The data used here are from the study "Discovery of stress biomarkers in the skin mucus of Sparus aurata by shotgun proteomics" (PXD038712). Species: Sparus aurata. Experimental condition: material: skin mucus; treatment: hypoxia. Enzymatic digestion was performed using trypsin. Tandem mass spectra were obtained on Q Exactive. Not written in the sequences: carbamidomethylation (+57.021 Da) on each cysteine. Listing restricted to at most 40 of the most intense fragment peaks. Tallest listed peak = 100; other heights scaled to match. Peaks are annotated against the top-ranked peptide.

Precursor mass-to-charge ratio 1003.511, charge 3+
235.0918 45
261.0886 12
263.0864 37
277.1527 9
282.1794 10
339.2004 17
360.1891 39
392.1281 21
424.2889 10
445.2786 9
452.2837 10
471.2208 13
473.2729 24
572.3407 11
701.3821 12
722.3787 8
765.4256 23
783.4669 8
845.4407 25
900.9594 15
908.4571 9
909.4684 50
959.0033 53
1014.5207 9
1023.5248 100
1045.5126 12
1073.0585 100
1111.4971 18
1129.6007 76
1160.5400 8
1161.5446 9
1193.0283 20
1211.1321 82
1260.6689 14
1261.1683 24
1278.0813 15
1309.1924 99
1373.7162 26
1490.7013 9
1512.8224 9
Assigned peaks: 765.43 is y15++, 845.44 is y16++ +C, 909.47 is y17++ +Q, 959.00 is y18++ +V, 1023.52 is y19++ +E, 1073.06 is y20++ +V, 1129.60 is y21++ +L, 1211.13 is y22++ +Y, 1260.67 is y23++ +V, 1309.19 is y24++ +P, 1373.72 is y25++ +E, 263.09 is b2 +MM, 392.13 is b3 +E, 1512.82 is y15-NH3, 900.96 is y17-NH3++, 1014.52 is y19-H2O++, 235.09 is a2, 261.09 is int ME, 277.15 is int YL, 360.19 is int PVY, 473.27 is int PVYL, 572.34 is int PVYLV, 701.38 is int PVYLVE, 1261.17 is y23++ isotope
Possible identities:
#1 MMEPVYLVEVQCPASAVGGIYGVLNRR: 0.90
Formula: C132H214N36O38S3; Calculated monoisotopic mass: 3007.5082 Da; Observed mass: 3007.511 Da; Residues the ladder does not order: P13-R27